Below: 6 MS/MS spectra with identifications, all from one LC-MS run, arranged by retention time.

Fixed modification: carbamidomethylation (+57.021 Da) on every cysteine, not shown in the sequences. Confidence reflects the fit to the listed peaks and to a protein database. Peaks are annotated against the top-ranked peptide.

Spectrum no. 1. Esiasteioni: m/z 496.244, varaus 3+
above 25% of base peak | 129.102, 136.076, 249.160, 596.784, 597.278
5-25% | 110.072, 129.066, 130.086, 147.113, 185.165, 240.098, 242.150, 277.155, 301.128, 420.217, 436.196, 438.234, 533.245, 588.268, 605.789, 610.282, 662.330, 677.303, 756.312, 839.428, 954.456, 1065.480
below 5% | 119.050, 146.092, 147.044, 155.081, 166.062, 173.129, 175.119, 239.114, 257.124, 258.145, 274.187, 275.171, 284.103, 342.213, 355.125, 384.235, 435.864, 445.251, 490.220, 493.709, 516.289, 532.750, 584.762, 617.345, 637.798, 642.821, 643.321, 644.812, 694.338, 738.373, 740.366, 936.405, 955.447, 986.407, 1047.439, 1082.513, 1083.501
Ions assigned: 147.113 [y1], 275.171 [y2], 438.234 [y3], 610.282 [y5], 738.373 [y6], 839.428 [y7], 420.217 [y7++], 954.456 [y8], 1082.513 [y9], 605.789 [y10++], 662.330 [y11++], 277.155 [b2], 129.102 [y1-H2O], 130.086 [y1-NH3], 258.145 [y2-NH3], 1065.480 [y9-NH3], 532.750 [y9-H2O++], 533.245 [y9-NH3++], 596.784 [y10-H2O++], 597.278 [y10-NH3++], 249.160 [a2], 242.150 [int(IQ)], 257.124 [int(QQ)], 136.076 [Imm-Y]
Best match: YIQQDTKGDYQK 99%
Measured neutral mass: 1485.710 Da

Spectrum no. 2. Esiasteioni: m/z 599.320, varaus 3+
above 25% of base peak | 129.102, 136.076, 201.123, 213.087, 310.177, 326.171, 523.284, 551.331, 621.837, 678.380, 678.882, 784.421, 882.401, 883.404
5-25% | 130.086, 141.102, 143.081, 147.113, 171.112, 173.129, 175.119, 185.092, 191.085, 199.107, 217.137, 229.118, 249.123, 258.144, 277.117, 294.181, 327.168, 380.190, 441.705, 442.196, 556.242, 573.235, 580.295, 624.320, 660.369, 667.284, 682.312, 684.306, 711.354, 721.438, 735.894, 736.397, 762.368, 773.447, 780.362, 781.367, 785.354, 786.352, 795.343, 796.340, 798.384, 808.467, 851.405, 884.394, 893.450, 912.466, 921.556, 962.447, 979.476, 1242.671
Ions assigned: 147.113 [y1], 660.369 [y6], 773.447 [y7], 1242.671 [y11], 621.837 [y11++], 678.380 [y12++], 735.894 [y13++], 784.421 [y14++], 523.284 [y14+++], 229.118 [b2], 326.171 [b3], 129.102 [y1-H2O], 130.086 [y1-NH3], 258.144 [y2-NH3], 762.368 [b7-H2O], 201.123 [a2], 678.882 [y12++ M+1], 736.397 [y13++ M+1]
Best match: DLPDLPEDKLAQSVQK 99%
Taxon: Homo sapiens | Measured neutral mass: 1794.938 Da

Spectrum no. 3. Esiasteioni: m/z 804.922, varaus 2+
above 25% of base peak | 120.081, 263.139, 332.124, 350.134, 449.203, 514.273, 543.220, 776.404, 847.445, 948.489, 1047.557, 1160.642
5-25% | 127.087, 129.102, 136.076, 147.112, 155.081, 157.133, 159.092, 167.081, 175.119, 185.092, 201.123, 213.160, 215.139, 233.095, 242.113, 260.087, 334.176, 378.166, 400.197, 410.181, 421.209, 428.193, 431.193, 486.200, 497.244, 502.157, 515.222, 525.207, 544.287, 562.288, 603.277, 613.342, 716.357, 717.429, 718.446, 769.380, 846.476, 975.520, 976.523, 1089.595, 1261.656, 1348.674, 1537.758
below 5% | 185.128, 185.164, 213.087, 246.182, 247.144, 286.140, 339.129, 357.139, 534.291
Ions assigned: 175.119 [y1], 514.273 [y5], 613.342 [y6], 776.404 [y7], 847.445 [y8], 948.489 [y9], 1047.557 [y10], 1160.642 [y11], 350.134 [b3], 449.203 [b4], 562.288 [b5], 400.197 [y4-NH3], 497.244 [y5-NH3], 332.124 [b3-H2O], 431.193 [b4-H2O], 421.209 [a4], 534.291 [a5], 185.164 [int(VL-CO)], 201.123 [int(VT)], 213.160 [int(VL)], 247.144 [int(FV)], 263.139 [int(YV)], 334.176 [int(SFV)], 120.081 [Imm-F], 136.076 [Imm-Y]
Best match: DSFVLVTAYVPNAGR 99%
Taxon: Homo sapiens | Measured neutral mass: 1607.829 Da

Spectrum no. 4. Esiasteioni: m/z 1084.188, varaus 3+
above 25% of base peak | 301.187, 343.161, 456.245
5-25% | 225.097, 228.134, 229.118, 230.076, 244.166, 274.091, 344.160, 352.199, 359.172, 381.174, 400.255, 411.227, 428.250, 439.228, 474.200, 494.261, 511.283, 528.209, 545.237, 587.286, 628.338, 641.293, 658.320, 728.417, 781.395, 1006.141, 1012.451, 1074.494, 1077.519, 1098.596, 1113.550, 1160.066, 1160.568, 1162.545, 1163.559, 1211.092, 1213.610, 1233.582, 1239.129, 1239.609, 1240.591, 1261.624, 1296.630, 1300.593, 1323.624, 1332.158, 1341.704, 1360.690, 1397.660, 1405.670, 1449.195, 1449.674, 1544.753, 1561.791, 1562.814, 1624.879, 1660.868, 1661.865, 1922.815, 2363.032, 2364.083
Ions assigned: 301.187 [y3], 400.255 [y4], 728.417 [y7], 1098.596 [y11], 1213.610 [y12], 1341.704 [y13], 1561.791 [y15], 781.395 [y15++], 1660.868 [y16], 1160.066 [y22++], 1239.129 [y24++], 1296.630 [y25++], 1332.158 [y26++], 1397.660 [y27++], 229.118 [b2], 343.161 [b3], 456.245 [b4], 587.286 [b5], 658.320 [b6], 1544.753 [y15-NH3], 1323.624 [y26-NH3++], 641.293 [b6-NH3], 428.250 [a4], 228.134 [int(NL)], 230.076 [int(DN)], 359.172 [int(NLM)], 474.200 [int(DNLM)], 1160.568 [y22++ M+1], 1661.865 [y16 M+1]
Best match: IDNLMADGTCQDAAIVGYKDSPSVWAAVPGK as its M+1 isotope 90%
Taxon: Homo sapiens | Measured neutral mass: 3249.542 Da (M+1 peak)

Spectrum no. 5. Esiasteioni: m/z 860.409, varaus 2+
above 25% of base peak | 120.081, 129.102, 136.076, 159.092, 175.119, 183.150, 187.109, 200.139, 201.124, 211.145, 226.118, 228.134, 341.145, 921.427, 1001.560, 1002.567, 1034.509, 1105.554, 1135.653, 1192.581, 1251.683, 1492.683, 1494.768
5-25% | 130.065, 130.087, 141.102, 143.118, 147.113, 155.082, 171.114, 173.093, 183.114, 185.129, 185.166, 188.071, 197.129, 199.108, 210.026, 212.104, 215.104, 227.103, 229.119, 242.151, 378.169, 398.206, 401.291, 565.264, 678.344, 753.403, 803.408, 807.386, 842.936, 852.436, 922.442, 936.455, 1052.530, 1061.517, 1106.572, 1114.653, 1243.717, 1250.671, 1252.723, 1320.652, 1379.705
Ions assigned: 175.119 [y1], 565.264 [y4], 678.344 [y5], 807.386 [y6], 921.427 [y7], 1034.509 [y8], 1105.554 [y9], 1192.581 [y10], 1320.652 [y11], 1492.683 [y13], 228.134 [b2], 200.139 [a2]
Best match: NIGDQSAINELMQMR 99%
Taxon: Homo sapiens | Measured neutral mass: 1718.803 Da

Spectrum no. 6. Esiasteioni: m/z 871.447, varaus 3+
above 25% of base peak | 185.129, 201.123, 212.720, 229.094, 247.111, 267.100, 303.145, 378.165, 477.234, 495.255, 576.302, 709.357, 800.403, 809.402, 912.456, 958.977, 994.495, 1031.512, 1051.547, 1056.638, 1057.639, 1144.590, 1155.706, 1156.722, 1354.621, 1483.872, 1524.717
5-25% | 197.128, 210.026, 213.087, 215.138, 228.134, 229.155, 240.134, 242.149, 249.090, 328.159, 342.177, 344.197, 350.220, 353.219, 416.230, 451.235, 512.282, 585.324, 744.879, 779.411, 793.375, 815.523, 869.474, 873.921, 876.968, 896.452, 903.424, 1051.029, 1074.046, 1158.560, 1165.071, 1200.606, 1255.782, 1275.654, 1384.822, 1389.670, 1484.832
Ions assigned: 303.145 [y2], 416.230 [y3], 903.424 [y8], 1031.512 [y9], 1144.590 [y10], 1275.654 [y11], 1389.670 [y12], 744.879 [y13++], 809.402 [y14++], 873.921 [y15++], 958.977 [y17++], 994.495 [y18++], 1051.029 [y19++], 1165.071 [y21++], 185.129 [b2], 512.282 [b5], 800.403 [y14-H2O++], 495.255 [b5-NH3], 242.149 [int(IAG)], 328.159 [int(VNN)], 342.177 [int(NNI)], 350.220 [int(VIH)]
Best match: LAVNNIAGIEEVNMIKDDGTVIHF 99%
Taxon: Homo sapiens | Measured neutral mass: 2611.319 Da

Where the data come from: Organism of origin: Homo sapiens. The sample: material: lung tissue; clinical group: lung adenocarcinoma tumor; method: nanoLC-MS/MS, Q Exactive Plus, data-dependent, label-free. Precursors were fragmented using HCD.